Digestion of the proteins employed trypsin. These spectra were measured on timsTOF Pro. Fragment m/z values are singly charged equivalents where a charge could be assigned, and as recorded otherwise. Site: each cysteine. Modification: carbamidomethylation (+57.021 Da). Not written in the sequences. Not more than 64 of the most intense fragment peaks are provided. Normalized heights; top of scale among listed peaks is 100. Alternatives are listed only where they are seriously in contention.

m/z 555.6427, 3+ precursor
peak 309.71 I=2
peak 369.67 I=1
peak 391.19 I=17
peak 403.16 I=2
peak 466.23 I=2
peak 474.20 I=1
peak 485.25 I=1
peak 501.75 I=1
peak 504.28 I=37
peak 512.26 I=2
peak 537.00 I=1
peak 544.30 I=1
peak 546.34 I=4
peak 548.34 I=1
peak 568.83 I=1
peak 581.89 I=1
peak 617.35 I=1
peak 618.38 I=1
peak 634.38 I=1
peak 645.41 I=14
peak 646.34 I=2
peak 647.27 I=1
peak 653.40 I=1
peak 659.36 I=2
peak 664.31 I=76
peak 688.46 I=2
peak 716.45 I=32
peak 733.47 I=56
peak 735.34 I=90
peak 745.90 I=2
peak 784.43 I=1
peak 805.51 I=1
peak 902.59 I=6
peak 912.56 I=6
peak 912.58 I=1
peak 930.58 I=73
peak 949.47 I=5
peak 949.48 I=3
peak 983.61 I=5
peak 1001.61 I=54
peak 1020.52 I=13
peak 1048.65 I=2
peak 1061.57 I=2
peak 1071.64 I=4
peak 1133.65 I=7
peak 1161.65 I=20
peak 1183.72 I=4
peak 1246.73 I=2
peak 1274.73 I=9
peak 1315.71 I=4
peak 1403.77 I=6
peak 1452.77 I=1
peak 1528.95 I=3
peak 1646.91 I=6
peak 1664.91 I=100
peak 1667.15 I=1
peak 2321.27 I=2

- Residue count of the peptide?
  14 residues long.

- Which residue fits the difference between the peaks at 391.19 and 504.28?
  The observed gap, 113.09, agrees with the residue mass of leucine or isoleucine (L/I), 113.08.

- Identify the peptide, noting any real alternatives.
  VLHPVVAK[hydroxyisobutyryl]ACIESR 90%

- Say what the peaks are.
  - 391.19: y(3)+
- 504.28: y(4)+
- 664.31: y(5)+
- 735.34: y(6)+
- 949.47: y(7)+
- 1020.52: y(8)+
- 1315.71: y(11)+
- 1452.77: y(12)+
- 546.34: b(5)+
- 645.41: b(6)+
- 716.45: b(7)+
- 930.58: b(8)+
- 1001.61: b(9)+
- 1161.65: b(10)+
- 1274.73: b(11)+
- 1403.77: b(12)+
- 745.90: b(13)++
- 466.23: y(7)-H2O++
- 501.75: y(8)-H2O++
- 912.56: b(8)-H2O+
- 983.61: b(9)-H2O+
- 902.59: a(8)+
- 1133.65: a(10)+
- 1246.73: a(11)+
- 1664.91: precursor+
- 403.16: int(CIE)
- 474.20: int(ACIE)

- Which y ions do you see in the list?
  y3, y4, y5, y6, y7, y8, y11 and y12.

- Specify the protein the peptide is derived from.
  Alpha-aminoadipic semialdehyde synthase, mitochondrial (Aass, Q99K67), residues 557 to 570.

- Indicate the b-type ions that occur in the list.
  b5, b6, b7, b8, b9, b10, b11, b12 and b13.

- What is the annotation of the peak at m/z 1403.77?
  At m/z 1403.77: b(12)+, corresponding to the first 12 residues (VLHPVVAKACIE), charge 1+.